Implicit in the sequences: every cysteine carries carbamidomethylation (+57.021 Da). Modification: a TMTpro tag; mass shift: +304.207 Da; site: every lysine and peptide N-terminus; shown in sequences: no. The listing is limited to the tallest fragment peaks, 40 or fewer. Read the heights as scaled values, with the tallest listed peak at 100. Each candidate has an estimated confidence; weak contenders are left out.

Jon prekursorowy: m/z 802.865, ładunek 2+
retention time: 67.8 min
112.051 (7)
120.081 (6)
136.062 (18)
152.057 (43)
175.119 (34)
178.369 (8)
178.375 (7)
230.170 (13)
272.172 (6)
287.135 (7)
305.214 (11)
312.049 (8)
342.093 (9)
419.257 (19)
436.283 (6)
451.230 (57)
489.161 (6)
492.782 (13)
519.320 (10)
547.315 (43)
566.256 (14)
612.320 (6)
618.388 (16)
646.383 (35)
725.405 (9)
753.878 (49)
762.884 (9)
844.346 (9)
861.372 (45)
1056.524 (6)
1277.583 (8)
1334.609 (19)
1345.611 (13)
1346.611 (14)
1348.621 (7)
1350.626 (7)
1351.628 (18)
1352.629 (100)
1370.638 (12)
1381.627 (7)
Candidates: {"NQVPS[+79.9663]EDFER": "almost certain"}
Share of listed intensity explained: 48%; Bond coverage: 6 of 9; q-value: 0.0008; Protein: Coxsackievirus and adenovirus receptor homolog (Cxadr, P97792); Location: 319-328; Organism: Mus musculus; Measured neutral mass: 1603.715 Da
Ion assignments: Imm-F = 120.081, y1 = 175.119, y2-NH3 = 287.135, tag ion = 305.214, b1 = 419.257, y3 = 451.230, a2 = 519.320, b2 = 547.315, y4 = 566.256, a3 = 618.388, b3 = 646.383, p-H3PO4(2+) = 753.878, y7-H3PO4 = 861.372, b7-H3PO4 = 1056.524

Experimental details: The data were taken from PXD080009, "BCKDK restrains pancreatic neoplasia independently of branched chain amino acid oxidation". The sample comes from Mus musculus. Experimental condition: material: pancreas tissue; extract: phosphopeptide enrichment (Fe-NTA). The proteins were cleaved with trypsin. Spectra were acquired by HCD fragmentation; the instrument was Orbitrap Fusion Lumos.